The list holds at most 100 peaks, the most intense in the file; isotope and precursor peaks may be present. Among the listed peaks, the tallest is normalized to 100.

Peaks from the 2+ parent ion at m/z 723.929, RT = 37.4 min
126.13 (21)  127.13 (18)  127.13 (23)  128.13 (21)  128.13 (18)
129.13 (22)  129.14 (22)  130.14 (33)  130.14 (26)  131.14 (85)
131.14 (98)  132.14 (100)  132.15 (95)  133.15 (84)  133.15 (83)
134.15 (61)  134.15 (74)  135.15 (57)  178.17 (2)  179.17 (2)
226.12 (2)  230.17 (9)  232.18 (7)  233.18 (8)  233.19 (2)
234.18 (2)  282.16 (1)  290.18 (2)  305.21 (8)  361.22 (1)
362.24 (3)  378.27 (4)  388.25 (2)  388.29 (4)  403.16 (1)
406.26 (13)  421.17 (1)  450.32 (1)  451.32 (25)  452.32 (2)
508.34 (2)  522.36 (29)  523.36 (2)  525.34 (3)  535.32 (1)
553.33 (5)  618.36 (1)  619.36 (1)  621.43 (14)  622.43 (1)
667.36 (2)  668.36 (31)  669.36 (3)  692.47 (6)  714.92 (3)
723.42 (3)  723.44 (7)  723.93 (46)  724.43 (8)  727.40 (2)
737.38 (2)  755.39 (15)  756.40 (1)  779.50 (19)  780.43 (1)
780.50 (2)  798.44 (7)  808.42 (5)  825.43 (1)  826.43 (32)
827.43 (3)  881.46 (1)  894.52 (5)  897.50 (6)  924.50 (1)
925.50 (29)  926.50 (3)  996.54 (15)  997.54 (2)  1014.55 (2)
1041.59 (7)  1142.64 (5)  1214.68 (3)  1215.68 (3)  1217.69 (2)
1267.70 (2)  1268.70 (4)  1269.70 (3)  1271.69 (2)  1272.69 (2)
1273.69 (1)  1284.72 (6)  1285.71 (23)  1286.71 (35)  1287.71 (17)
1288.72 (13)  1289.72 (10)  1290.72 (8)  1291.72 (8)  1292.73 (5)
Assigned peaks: 451.32 (y1 +K[TMTpro]) | 522.36 (y2 +A) | 621.43 (y3 +V) | 692.47 (y4 +A) | 779.50 (y5 +S) | 894.52 (y6 +D) | 1041.59 (y7 +F) | 406.26 (b1 +[TMTpro]-T) | 553.33 (b2 +F) | 668.36 (b3 +D) | 755.39 (b4 +S) | 826.43 (b5 +A) | 925.50 (b6 +V) | 996.54 (b7 +A) | 535.32 (b2-18) | 737.38 (b4-18) | 808.42 (b5-18) | 378.27 (a1) | 525.34 (a2) | 727.40 (a4) | 798.44 (a5) | 897.50 (a6) | 714.92 (precursor-18^2+) | 723.93 (precursor^2+) | 421.17 (internal FDSA) | 305.21 (whole tag) | 126.13 (reporter ion) | 127.13 (reporter ion) | 127.13 (reporter ion) | 128.13 (reporter ion) | 128.13 (reporter ion) | 129.13 (reporter ion) | 129.14 (reporter ion) | 130.14 (reporter ion) | 130.14 (reporter ion) | 131.14 (reporter ion) | 131.14 (reporter ion) | 132.14 (reporter ion) | 132.15 (reporter ion) | 133.15 (reporter ion) | 133.15 (reporter ion) | 134.15 (reporter ion) | 134.15 (reporter ion) | 135.15 (reporter ion) | 452.32 (y1 isotope) | 523.36 (y2 isotope) | 622.43 (y3 isotope) | 669.36 (b3 isotope) | 724.43 (precursor^2+ isotope) | 756.40 (b4 isotope) | 780.50 (y5 isotope) | 827.43 (b5 isotope) | 926.50 (b6 isotope) | 997.54 (b7 isotope)
Putative peptide: [TMTpro]-TFDSAVAK[TMTpro], 0.99
Calculated mass: 1445.8375 Da
Matched intensity: 85%
Backbone bonds with an ion: 7 of 7
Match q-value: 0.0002
From protein: MICOS complex subunit Mic60 (Immt, Q8CAQ8)
Residues: 443-450
Protein's organism: Mus musculus
Neutral mass: 1445.843 Da

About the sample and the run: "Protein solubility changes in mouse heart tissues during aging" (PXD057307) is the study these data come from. The biological material was derived from Mus musculus. Tissue fractions run on short SDS gels, in-gel trypsin digestion, 18-plex TMT labeling, pooled, basic pH reverse phase fractionation, nano C18 90 min gradient, Q Exactive HF data-dependent acquisition with HCD. Recorded for this sample: material: heart tissue; fraction: 40. Protease for the digest: trypsin. Note that the data were acquired on Q Exactive HF with HCD fragmentation.